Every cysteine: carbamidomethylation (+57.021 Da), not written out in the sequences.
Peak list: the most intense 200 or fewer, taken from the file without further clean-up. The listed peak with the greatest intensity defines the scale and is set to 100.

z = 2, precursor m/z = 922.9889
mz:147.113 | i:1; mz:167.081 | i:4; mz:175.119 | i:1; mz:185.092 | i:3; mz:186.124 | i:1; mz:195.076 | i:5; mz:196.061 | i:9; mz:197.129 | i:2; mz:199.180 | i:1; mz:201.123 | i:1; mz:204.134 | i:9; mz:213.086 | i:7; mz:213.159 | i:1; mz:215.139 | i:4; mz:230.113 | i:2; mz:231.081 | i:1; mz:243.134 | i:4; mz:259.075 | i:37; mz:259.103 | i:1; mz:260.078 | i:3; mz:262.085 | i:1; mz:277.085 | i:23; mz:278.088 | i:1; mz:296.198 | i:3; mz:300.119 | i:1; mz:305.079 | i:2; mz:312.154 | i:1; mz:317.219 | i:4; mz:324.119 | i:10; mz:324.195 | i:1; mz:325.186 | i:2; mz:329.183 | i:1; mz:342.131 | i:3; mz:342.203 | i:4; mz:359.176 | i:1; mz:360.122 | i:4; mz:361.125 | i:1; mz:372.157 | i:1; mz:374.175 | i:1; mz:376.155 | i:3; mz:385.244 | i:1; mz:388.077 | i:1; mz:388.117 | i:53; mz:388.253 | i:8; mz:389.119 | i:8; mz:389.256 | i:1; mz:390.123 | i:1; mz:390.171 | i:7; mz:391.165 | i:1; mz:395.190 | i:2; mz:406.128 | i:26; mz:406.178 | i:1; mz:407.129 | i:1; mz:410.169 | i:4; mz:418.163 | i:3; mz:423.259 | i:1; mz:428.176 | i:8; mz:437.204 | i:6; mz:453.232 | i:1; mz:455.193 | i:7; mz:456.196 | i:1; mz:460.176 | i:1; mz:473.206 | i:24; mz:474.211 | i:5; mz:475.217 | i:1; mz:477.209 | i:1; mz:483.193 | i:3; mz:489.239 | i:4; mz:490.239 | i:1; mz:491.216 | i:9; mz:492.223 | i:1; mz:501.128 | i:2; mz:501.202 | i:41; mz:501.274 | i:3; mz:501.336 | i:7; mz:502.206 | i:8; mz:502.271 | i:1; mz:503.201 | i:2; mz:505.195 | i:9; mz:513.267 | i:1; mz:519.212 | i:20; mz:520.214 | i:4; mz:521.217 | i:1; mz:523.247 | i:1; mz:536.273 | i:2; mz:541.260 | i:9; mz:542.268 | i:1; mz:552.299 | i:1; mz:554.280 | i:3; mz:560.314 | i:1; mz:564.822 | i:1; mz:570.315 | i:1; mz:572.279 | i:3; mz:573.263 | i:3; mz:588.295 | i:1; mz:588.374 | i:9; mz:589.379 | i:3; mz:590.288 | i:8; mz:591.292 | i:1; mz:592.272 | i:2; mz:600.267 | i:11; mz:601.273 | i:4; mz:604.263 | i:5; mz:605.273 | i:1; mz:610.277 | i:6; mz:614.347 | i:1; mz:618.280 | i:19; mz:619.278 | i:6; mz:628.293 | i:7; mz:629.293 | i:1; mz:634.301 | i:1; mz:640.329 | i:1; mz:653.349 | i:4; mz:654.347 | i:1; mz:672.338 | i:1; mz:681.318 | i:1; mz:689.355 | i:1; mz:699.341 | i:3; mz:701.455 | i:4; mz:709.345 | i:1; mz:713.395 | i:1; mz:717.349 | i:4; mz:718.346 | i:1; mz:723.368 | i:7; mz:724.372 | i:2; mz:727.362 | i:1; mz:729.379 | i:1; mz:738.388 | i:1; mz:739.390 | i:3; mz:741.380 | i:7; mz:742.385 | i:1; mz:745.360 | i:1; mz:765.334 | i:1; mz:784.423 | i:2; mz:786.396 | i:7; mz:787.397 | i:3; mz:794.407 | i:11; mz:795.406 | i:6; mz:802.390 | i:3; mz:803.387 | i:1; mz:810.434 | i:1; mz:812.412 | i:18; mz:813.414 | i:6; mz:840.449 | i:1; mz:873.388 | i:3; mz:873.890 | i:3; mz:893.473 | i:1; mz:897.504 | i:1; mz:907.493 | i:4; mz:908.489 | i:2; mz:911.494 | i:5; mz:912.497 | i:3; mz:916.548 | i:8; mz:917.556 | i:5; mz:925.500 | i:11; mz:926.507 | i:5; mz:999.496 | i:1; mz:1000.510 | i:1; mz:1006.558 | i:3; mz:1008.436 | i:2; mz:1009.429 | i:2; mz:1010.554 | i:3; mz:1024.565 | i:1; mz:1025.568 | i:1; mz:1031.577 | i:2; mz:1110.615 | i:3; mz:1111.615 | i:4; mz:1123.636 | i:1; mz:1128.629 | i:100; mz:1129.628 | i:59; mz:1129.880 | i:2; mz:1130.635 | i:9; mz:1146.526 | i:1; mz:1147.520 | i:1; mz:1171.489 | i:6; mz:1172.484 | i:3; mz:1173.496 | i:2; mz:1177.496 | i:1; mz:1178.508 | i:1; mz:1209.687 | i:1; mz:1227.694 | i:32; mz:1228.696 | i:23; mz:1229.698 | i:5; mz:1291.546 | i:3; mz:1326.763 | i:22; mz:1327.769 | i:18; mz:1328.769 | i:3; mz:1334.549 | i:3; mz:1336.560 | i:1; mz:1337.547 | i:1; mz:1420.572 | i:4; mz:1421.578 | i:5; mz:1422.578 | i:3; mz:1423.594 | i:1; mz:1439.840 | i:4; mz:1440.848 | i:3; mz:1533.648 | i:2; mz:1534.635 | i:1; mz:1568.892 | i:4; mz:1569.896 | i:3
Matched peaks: y1 +K (147.113) | y2 +G (204.134) | y3 +I (317.219) | y4 +A (388.253) | y5 +L (501.336) | y6 +S (588.374) | y7 +L (701.455) | y9 +SQ (916.548) | y10 +D (1031.577) | y11 +P (1128.629) | y11 2+ (564.822) | y12 +V (1227.694) | y12 2+ (614.347) | y13 +V (1326.763) | y14 +I (1439.840) | y15 +E (1568.892) | b2 +EM(ox) (277.085) | b3 +E (406.128) | b4 +I (519.212) | b5 +V (618.280) | b6 +V (717.349) | y2-H2O (186.124) | y11-H2O (1110.615) | y12-H2O (1209.687) | b2-CH4SO (213.086) | b2-H2O (259.075) | b3-CH4SO (342.131) | b3-H2O (388.117) | b4-H2O (501.202) | b5-CH4SO (554.280) | b5-H2O (600.267) | b6-CH4SO (653.349) | b6-H2O (699.341) | a4 (491.216) | a5 (590.288) | a6 (689.355) | int VP (197.129) | int LS (201.123) | int IV (213.159) | int EI-CO (215.139) | int EI (243.134) | int VVP (296.198) | int PDS (300.119) | int VPD (312.154) | int SQL (329.183) | int EIV (342.203) | int M(ox)EI-H2O (372.157) | int LSLA (385.244) | int M(ox)EI (390.171) | int PDSQ (428.176) | int M(ox)EIV (489.239) | int PDSQL (541.260) | int PDSQLS (628.293) | b2-H2O M+1 (260.078) | b2 M+1 (278.088) | b3-H2O M+1 (389.119) | y4 M+1 (389.256) | b3-H2O M+2 (390.123) | b3 M+1 (407.129) | int M(ox)EIV M+1 (490.239) | a4 M+1 (492.223) | b4-H2O M+1 (502.206) | b4 M+1 (520.214) | b4 M+2 (521.217) | int PDSQL M+1 (542.268) | y6 M+1 (589.379) | a5 M+1 (591.292) | b5-H2O M+1 (601.273) | b5 M+1 (619.278) | int PDSQLS M+1 (629.293) | b6-CH4SO M+1 (654.347) | b6 M+1 (718.346) | y9 M+1 (917.556) | y11-H2O M+1 (1111.615) | y11 M+1 (1129.628) | y11 M+2 (1130.635) | y12 M+1 (1228.696) | y12 M+2 (1229.698) | y13 M+1 (1327.769) | y13 M+2 (1328.769) | y14 M+1 (1440.848) | y15 M+1 (1569.896)
Best match: EM(ox)EIVVPDSQLSLAIGK (99%)
Mods: oxidation on M2
Molecular formula: C80H137N19O28S
Explained intensity: 68%
Bond coverage: 14 of 16
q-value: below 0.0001
Stretches of unproven order: E1-M2, S9-Q10

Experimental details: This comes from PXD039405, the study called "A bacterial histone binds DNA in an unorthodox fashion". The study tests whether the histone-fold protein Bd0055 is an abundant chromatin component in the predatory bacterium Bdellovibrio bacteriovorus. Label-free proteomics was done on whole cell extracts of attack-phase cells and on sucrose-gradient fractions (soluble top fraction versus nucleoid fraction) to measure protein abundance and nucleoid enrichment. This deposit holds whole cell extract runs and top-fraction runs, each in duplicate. Sample conditions: organism: Bdellovibrio bacteriovorus; material: cells; extract: whole cell extract; method: Q Exactive, HCD, 120 min gradient. Protease used: trypsin. Fragmentation mode: HCD.